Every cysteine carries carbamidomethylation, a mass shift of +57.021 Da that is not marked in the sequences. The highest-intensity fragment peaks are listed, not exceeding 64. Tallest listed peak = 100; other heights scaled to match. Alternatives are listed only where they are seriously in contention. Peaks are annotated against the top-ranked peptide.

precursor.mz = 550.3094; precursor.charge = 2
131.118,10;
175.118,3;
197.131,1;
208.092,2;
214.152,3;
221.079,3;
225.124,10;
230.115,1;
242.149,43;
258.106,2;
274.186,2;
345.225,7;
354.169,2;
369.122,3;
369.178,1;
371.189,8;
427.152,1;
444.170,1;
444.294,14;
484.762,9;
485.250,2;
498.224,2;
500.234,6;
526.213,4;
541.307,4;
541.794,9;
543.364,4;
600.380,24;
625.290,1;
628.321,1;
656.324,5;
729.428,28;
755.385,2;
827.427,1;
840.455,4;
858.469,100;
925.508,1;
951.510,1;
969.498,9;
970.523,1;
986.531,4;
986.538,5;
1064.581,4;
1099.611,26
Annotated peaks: 175.118 = y1 +R, 274.186 = y2 +V, 345.225 = y3 +A, 444.294 = y4 +V, 543.364 = y5 +V, 600.380 = y6 +G, 729.428 = y7 +E, 858.469 = y8 +E, 986.531 = y9 +Q, 242.149 = b2 +LQ, 371.189 = b3 +E, 500.234 = b4 +E, 656.324 = b6 +GV, 755.385 = b7 +V, 925.508 = b9 +AV, 840.455 = y8-18, 969.498 = y9-17, 484.762 = y9-18(2+), 485.250 = y9-17(2+), 225.124 = b2-17, 354.169 = b3-17, 214.152 = a2, 541.307 = parent-18(2+), 541.794 = parent-17(2+), 1099.611 = parent, 230.115 = QE-28 internal, 258.106 = QE internal, 444.170 = QEEG internal
Candidate peptides:
* LQEEGVVAVR (99%)
PTMs: none; Elemental formula: C47H82N14O16; Theoretical neutral mass: 1098.6033 Da; Precursor error: +0.8 ppm; Explained intensity: 88%; Bond coverage: 9 of 9; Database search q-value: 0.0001; Observed mass: 1098.604 Da; Residues the ladder does not order: none

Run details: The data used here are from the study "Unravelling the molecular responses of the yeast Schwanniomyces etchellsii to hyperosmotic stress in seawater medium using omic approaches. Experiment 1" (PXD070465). For digestion, trypsin was used. Data acquired on TripleTOF 6600+.